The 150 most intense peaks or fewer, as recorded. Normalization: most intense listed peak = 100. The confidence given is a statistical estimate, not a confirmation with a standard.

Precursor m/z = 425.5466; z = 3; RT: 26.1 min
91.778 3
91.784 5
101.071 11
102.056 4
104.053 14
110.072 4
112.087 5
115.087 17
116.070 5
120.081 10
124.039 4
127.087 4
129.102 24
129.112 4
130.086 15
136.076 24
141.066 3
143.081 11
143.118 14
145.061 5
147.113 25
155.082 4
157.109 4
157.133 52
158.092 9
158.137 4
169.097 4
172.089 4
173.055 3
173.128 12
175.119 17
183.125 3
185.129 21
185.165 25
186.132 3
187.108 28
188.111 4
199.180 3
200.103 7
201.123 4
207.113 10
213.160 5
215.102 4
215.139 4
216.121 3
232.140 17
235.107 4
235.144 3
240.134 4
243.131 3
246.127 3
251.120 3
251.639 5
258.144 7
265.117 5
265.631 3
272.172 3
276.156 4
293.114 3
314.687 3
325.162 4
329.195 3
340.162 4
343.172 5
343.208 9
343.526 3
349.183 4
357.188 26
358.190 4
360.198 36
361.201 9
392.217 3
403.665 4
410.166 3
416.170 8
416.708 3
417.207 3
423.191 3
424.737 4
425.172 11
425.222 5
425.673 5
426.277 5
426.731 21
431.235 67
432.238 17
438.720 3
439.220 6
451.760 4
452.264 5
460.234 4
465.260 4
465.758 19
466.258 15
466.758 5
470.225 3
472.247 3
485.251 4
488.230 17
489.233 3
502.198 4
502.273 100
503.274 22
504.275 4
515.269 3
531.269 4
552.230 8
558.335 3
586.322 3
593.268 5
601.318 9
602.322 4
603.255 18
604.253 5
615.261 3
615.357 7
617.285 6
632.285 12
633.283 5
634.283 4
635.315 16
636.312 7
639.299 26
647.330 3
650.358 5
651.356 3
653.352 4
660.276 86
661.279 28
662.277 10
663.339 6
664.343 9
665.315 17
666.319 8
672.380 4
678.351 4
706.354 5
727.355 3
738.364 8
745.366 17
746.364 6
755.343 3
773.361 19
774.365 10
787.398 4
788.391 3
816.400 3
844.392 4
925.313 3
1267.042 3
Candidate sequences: {"RAEMN[+0.9840]GLAAQGR": "near certain, 99%"}
Modifications: deamidation on N5 | Calculated monoisotopic mass: 1273.6197 Da | Bonds covered: 9 of 11 | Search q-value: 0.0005 | Organism: Mus musculus | Measured neutral mass: 1273.618 Da | Order taken from the database: R1-E3
Annotated peaks: 175.12 [y1 +R]; 232.14 [y2 +G]; 360.20 [y3 +Q]; 431.24 [y4 +A]; 216.12 [y4++]; 502.27 [y5 +A]; 251.64 [y5++]; 615.36 [y6 +L]; 672.38 [y7 +G]; 787.40 [y8 +N[+0.9840]]; 357.19 [b3 +RAE]; 488.23 [b4 +M]; 603.26 [b5 +N[+0.9840]]; 660.28 [b6 +G]; 773.36 [b7 +L]; 844.39 [b8 +A]; 157.11 [y1-H2O]; 158.09 [y1-NH3]; 343.17 [y3-NH3]; 172.09 [y3-NH3++]; 485.25 [y5-NH3]; 340.16 [b3-NH3]; 755.34 [b7-H2O]; 129.11 [a1]; 329.20 [a3]; 460.23 [a4]; 632.29 [a6]; 745.37 [a7]; 816.40 [a8]; 115.09 [AA-CO internal]; 143.08 [AA internal]; 145.06 [N[+0.9840]G-CO internal]; 157.13 [LA-CO internal]; 173.06 [N[+0.9840]G internal]; 185.13 [LA internal]; 200.10 [AQ internal]; 101.07 [Imm-Q]; 102.06 [Imm-E]; 104.05 [Imm-M]; 112.09 [Imm-R-NH3]; 158.14 [LA-CO internal iso1]; 186.13 [LA internal iso1]; 358.19 [b3 iso1]; 361.20 [y3 iso1]; 432.24 [y4 iso1]; 489.23 [b4 iso1]; 503.27 [y5 iso1]; 504.28 [y5 iso2]; 604.25 [b5 iso1]; 633.28 [a6 iso1]; 661.28 [b6 iso1]; 662.28 [b6 iso2]; 746.36 [a7 iso1]; 774.37 [b7 iso1]

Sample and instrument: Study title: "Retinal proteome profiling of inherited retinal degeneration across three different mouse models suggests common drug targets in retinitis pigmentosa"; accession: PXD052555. Sample: Mus musculus. Recorded for this sample: material: retina; genotype: Pde6b rd10 homozygous; health: retinitis pigmentosa model; time: postnatal day 38; setting: dark rearing to postnatal day 28, then cyclic light rearing for 9 days; sex: male. The protein sample was treated with trypsin for digestion. The instrument was Q Exactive, and the fragmentation method was HCD.